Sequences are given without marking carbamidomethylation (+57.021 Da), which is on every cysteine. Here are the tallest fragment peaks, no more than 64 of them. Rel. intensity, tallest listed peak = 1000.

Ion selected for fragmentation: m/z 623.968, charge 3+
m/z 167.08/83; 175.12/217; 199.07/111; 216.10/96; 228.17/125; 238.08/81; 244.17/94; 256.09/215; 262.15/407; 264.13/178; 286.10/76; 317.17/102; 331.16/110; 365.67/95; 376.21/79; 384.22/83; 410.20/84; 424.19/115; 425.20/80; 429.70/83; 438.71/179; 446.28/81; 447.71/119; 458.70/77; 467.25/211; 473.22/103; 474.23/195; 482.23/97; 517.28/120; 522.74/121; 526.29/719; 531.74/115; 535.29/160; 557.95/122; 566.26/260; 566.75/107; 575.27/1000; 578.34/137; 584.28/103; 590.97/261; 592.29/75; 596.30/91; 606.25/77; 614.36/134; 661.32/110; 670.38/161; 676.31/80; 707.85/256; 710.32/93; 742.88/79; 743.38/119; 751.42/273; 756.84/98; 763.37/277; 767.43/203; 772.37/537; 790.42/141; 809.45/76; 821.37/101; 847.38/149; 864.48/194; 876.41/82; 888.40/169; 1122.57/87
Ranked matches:
1) SLGSSCRGPGSAGSFLSSR 0.60
Ion assignments:
175.12  y1+
262.15  y2+
365.67  b7-H2O++
447.71  y9-NH3++
763.37  y15++
1122.57  y12+

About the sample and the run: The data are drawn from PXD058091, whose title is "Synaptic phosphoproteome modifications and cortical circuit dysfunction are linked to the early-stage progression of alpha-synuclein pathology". Source organism: Mus musculus. Sample details: strain: C57; material: sensorimotor cortex homogenate; treatment: alpha-synuclein preformed fibrils; time: 3 months post-injection; extract: phosphopeptide enrichment (PolyMAC). Protein digestion was performed with trypsin. Tandem mass spectra were obtained on Orbitrap Fusion Lumos by means of HCD fragmentation.